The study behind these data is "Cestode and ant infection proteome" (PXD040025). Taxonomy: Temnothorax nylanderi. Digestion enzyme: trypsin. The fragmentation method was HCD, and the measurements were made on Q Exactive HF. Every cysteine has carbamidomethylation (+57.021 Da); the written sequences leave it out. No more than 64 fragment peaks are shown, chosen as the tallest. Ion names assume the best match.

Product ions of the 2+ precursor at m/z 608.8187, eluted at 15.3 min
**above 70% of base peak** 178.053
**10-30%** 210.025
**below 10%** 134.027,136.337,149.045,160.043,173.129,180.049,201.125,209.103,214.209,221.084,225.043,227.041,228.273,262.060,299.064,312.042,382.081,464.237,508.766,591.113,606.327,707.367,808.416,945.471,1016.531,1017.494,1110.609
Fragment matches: 173.129 [a2] | 201.125 [b2] | 464.237 [y9-H2O 2+] | 508.766 [y10 2+] | 606.327 [y6] | 707.367 [y7] | 808.416 [y8] | 945.471 [y9] | 1016.531 [y10]
Call: TVAHTTATSATR
Certainty: 0.90
Molecular formula: C49H85N17O19
Calculated mass: 1215.6208 Da
Error: +1.7 ppm
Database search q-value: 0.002
Precursor neutral mass: 1215.623 Da
Stretches of unproven order: T1-V2, A7-R12